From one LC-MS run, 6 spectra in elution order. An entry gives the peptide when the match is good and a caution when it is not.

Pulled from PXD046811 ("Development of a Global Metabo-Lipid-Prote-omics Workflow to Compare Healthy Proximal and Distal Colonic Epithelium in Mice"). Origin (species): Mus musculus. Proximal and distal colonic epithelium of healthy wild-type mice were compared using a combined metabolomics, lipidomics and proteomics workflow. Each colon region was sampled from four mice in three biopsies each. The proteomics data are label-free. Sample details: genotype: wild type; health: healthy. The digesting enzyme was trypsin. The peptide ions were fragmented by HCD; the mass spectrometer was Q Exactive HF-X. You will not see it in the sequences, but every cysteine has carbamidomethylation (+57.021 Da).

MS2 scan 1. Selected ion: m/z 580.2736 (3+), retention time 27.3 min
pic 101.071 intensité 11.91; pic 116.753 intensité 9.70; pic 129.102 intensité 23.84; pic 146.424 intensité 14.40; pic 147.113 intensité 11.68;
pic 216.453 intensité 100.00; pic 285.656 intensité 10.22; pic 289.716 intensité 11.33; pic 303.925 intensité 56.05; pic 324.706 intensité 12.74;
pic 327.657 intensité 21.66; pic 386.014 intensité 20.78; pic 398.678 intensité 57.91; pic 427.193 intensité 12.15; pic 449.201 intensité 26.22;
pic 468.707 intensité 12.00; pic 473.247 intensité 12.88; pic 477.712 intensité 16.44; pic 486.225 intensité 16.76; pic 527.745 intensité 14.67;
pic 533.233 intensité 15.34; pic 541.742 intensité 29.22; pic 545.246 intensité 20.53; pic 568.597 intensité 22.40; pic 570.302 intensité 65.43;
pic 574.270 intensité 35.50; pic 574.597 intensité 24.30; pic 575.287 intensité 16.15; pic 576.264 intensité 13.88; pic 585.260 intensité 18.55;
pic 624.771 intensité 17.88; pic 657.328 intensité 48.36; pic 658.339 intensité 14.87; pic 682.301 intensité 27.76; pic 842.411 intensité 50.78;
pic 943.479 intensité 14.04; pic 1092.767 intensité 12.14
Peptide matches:
1. SRWDHNTGQSPSNPR 99%
Identified fragments: {"y4": 473.25, "y5": 570.30, "y5++": 285.66, "y6": 657.33, "y8": 842.41, "b4": 545.25, "b5": 682.30, "b6++": 398.68, "b7++": 449.20, "b8++": 477.71, "b9++": 541.74, "b10++": 585.26, "b8-H2O++": 468.71, "b9-NH3++": 533.23, "b11-H2O++": 624.77, "precursor-H2O+++": 574.27, "precursor-NH3+++": 574.60, "Q immonium": 101.07}

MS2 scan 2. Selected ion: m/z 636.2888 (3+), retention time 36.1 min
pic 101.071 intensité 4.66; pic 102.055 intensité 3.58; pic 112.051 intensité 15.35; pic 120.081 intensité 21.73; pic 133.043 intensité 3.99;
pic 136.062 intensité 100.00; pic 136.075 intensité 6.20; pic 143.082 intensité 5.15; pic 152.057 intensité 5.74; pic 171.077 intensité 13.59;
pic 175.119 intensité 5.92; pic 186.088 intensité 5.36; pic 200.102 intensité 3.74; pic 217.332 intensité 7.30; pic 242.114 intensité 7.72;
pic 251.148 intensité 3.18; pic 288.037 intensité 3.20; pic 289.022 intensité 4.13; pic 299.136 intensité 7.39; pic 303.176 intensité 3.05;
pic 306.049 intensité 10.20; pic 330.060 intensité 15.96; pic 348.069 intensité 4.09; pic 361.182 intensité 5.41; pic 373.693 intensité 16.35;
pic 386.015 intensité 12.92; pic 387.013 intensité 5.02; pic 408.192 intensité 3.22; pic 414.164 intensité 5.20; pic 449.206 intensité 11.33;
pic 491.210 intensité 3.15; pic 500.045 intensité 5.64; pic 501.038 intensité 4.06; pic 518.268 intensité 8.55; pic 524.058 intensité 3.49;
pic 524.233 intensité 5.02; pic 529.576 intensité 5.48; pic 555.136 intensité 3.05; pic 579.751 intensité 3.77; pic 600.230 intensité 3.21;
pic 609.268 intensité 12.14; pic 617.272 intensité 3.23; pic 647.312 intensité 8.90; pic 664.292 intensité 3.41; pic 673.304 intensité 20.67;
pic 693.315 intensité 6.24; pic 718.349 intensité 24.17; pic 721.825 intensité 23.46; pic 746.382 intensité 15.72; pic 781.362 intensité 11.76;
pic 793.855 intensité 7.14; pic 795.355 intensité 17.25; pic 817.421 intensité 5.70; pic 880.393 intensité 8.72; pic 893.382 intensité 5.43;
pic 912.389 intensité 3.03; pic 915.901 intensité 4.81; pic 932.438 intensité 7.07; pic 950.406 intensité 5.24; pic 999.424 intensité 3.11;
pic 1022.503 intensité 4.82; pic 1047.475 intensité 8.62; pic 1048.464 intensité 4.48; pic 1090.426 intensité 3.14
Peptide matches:
1. AQASHAGGYSCVAENTAGR 90%
Identified fragments: {"y1": 175.12, "y3": 303.18, "y5": 518.27, "y6": 647.31, "y7": 718.35, "y8": 817.42, "b2": 200.10, "b11": 1090.43, "y10-NH3++": 524.23, "b10-H2O": 912.39, "Q immonium": 101.07, "E immonium": 102.06, "C(cam) immonium": 133.04, "Y immonium": 136.08}

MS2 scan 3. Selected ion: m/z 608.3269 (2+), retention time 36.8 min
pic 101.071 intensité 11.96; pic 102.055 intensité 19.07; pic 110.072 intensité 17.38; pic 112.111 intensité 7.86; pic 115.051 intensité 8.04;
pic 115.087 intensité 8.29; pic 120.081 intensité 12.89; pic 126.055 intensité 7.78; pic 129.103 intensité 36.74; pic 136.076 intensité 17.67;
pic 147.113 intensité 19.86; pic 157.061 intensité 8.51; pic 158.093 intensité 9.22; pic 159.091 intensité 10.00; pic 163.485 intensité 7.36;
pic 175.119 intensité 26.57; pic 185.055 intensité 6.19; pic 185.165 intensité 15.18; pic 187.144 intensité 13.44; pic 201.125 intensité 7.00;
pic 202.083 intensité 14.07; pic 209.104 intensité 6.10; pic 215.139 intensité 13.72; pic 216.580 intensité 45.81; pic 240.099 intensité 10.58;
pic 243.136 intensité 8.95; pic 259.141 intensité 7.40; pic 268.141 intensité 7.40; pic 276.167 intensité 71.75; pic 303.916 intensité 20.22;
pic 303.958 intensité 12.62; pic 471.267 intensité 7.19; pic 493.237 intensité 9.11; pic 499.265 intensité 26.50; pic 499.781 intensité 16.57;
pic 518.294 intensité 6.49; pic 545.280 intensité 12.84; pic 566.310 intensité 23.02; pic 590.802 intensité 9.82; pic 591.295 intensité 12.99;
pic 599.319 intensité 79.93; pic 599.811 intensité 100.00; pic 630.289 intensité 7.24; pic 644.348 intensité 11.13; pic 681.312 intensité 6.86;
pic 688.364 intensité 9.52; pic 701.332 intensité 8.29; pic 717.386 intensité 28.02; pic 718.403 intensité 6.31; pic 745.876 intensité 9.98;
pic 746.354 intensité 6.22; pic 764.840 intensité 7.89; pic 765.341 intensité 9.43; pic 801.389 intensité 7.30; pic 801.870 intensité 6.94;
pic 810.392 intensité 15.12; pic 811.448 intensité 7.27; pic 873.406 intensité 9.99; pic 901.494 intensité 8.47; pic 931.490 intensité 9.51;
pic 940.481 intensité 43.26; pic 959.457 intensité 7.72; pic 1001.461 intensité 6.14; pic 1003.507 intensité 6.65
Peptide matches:
1. QRVDQALETR 99%
Identified fragments: {"y1": 175.12, "y2": 276.17, "y4": 518.29, "y6": 717.39, "y8": 931.49, "b4": 499.27, "b7": 811.45, "b8": 940.48, "y1-NH3": 158.09, "y2-NH3": 259.14, "b2-NH3": 268.14, "a1": 101.07, "a4": 471.27, "precursor-H2O++": 599.32, "precursor-NH3++": 599.81, "internal-LE-CO": 215.14, "internal-LE": 243.14, "E immonium": 102.06}

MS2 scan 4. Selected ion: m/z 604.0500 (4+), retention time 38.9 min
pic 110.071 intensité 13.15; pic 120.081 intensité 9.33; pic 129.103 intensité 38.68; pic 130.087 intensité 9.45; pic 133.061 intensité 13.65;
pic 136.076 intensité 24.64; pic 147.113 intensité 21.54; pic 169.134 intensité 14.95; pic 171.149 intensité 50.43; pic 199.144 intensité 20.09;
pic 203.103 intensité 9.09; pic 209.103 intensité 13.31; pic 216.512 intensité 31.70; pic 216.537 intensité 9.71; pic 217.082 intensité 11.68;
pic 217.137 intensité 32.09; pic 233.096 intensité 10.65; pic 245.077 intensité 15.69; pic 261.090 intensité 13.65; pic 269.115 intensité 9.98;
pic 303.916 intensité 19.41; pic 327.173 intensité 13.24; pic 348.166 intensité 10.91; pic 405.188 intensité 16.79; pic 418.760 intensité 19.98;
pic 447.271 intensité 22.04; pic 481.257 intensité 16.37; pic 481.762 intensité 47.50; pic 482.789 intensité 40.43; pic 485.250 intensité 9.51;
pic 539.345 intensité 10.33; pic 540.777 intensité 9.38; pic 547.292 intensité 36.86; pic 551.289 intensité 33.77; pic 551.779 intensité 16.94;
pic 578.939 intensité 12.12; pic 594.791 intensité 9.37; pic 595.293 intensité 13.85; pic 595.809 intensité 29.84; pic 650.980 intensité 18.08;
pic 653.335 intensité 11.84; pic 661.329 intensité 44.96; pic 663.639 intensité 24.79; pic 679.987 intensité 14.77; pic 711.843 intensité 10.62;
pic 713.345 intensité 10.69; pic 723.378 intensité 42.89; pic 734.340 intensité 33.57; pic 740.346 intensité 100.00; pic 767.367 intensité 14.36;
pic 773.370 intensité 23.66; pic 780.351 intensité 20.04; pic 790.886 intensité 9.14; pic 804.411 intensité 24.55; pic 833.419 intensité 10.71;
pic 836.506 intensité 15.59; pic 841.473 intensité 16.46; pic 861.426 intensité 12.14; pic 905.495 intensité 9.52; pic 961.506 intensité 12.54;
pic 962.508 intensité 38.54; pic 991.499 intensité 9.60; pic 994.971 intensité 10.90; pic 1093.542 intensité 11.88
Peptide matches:
1. LYDRDVASATPEKAENPAGHGSK 90%
Identified fragments: {"y1": 147.11, "y5": 485.25, "y7": 653.34, "y7++": 327.17, "y8": 767.37, "y13++": 661.33, "y14++": 711.84, "y16++": 790.89, "b7": 833.42, "b9": 991.50, "b11++": 595.29, "y1-H2O": 129.10, "y1-NH3": 130.09, "H immonium": 110.07, "Y immonium": 136.08}

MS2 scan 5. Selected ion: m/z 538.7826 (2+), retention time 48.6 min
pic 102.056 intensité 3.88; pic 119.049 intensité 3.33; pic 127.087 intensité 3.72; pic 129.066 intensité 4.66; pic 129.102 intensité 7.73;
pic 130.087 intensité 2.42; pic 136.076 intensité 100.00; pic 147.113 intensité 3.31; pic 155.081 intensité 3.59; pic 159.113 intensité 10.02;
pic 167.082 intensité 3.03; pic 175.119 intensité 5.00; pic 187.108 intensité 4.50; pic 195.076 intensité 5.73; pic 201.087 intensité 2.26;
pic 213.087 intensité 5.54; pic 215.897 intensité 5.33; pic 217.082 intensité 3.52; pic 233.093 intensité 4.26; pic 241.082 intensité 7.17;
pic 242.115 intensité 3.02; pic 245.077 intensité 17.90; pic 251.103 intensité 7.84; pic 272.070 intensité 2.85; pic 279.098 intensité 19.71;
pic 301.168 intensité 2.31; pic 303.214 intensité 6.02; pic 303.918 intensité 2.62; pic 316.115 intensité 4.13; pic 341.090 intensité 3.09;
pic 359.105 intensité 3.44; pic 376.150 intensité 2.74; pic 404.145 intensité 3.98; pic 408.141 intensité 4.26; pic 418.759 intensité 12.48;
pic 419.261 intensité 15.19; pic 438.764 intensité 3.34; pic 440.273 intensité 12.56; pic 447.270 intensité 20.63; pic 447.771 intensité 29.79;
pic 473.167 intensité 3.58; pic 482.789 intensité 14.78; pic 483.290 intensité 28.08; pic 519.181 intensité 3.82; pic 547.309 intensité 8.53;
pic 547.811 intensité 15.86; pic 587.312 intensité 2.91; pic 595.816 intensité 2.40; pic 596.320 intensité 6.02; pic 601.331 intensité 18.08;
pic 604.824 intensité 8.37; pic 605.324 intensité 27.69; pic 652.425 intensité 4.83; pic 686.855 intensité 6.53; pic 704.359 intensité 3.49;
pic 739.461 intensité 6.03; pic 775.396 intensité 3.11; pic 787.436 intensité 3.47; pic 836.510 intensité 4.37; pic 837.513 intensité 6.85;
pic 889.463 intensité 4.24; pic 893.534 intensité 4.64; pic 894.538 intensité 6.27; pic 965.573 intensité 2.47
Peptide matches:
1. STLAAVTEER 65%
2. something unlisted 35%
Identified fragments: {"y1": 175.12, "y6": 704.36, "y7": 775.40, "E immonium": 102.06}

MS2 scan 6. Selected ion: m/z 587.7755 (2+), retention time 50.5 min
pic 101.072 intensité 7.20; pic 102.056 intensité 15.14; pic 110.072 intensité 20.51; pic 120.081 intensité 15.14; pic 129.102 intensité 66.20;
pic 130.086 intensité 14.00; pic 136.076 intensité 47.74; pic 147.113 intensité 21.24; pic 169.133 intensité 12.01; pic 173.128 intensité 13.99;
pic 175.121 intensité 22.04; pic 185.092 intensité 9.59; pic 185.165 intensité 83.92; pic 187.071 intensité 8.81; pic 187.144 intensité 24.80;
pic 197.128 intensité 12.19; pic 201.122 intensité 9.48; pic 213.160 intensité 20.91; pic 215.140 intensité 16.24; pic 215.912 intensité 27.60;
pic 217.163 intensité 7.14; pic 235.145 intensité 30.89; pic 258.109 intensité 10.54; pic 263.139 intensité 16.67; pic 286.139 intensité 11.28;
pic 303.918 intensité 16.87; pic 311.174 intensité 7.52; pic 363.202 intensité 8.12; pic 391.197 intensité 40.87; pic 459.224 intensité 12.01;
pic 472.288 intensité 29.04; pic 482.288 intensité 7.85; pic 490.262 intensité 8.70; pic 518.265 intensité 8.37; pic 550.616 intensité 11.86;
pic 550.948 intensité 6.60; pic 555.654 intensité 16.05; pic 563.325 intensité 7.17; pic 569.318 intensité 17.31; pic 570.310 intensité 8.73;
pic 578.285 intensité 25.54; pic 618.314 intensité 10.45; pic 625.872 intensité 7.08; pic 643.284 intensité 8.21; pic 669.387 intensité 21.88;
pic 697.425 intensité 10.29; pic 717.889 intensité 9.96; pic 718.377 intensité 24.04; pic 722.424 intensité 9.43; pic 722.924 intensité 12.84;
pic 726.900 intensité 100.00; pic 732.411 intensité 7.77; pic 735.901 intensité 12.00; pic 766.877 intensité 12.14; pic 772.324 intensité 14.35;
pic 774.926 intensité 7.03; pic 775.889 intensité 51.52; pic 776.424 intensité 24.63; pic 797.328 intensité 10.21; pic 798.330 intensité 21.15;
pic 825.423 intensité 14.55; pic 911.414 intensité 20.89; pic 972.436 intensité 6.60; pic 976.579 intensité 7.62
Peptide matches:
1. TTTVESSFM(+15.99)R 90%
Identified fragments: {"y1": 175.12, "y5": 643.28, "y6": 772.32, "y8": 972.44, "b2-H2O": 185.09, "b3-H2O": 286.14, "E immonium": 102.06, "F immonium": 120.08}